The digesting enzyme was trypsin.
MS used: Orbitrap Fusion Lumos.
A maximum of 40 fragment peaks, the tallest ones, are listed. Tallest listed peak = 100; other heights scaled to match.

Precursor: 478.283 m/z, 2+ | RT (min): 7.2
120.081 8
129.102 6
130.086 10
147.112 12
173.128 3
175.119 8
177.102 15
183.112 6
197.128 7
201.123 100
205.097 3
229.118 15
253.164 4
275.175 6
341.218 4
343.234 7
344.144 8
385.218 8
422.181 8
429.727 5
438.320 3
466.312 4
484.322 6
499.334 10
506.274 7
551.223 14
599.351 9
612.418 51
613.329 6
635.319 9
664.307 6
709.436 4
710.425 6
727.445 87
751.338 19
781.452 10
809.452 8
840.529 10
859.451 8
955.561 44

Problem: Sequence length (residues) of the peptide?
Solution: 8 amino acid residues.

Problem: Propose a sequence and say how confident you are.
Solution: {"DLDIRPVK": "99%"}

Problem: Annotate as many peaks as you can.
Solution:
129.102: y1-H2O
130.086: y1-NH3
147.112: y1
197.128: internal-PV
201.123: a2
229.118: b2
343.234: y3
344.144: b3
385.218: internal-DIR
466.312: internal-IRPV
499.334: y4
612.418: y5
613.329: b5
709.436: y6-H2O
710.425: y6-NH3
727.445: y6
781.452: a7
809.452: b7
840.529: y7
955.561: prec

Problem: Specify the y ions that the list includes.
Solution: y1, y3, y4, y5, y6 and y7.

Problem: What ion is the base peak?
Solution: At m/z 201.123: a2, corresponding to the first 2 residues (DL), charge 1+, minus CO.

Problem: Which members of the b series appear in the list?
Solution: b2, b3, b5 and b7.